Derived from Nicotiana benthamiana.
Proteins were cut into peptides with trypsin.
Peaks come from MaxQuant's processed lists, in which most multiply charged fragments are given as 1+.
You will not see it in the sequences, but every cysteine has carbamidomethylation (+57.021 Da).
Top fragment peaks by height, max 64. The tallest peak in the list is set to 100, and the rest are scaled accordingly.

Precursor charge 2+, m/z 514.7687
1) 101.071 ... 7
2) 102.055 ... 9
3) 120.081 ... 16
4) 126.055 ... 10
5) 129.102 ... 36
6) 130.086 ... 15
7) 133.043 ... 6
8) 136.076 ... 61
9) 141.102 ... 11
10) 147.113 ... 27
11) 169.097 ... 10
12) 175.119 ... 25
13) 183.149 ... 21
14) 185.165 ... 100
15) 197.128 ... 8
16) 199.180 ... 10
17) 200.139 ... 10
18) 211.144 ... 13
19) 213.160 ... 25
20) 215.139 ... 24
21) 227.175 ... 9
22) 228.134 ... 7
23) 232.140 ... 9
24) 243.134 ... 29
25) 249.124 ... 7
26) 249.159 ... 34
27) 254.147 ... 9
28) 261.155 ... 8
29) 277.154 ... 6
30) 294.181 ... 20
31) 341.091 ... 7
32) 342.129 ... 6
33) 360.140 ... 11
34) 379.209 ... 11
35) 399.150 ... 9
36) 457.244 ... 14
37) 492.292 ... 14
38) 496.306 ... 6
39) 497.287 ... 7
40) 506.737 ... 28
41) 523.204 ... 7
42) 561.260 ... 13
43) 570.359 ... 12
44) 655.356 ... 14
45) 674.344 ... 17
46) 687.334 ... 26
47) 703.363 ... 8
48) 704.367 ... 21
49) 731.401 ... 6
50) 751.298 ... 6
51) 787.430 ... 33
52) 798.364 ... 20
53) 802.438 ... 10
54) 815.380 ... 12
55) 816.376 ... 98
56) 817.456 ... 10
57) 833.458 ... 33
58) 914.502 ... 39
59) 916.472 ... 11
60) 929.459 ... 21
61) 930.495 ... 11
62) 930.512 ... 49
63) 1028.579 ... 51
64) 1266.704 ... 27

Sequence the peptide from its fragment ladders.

Precursor m/z 514.7687, charge 2+, neutral mass 1027.523 Da.

y ladder (C-terminus first), start = water + proton (19.018):
y1 147.113: +128.095 = K
y2 294.181: +147.068 = F
y3 457.244: +163.063 = Y
y5 687.334: +230.090 = perhaps E + T, or M + V (order unknown)
y6 816.376: +129.042 = E
y7 929.459: +113.083 = L/I
From the last y ion to the whole peptide (MH+): 99.07 = V

Putting the steps together: VLE[gap 230.090]YFK. This is not a full sequence. I and L are not distinguished.

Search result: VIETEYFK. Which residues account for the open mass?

- TE: calculated 230.090, observed 230.090
Calculated mass 1027.523 Da; observed 1027.523 Da.

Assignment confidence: very high, 99%
Interpreted peaks: 102.055 = E immonium, 120.081 = F immonium, 129.102 = y1-H2O, 130.086 = y1-NH3, 136.076 = Y immonium, 147.113 = y1, 185.165 = a2, 213.160 = b2, 277.154 = y2-NH3, 294.181 = y2, 342.129 = internal-ETE-H2O, 360.140 = internal-ETE, 457.244 = y3, 523.204 = internal-ETEY, 687.334 = y5, 798.364 = y6-H2O, 816.376 = y6, 929.459 = y7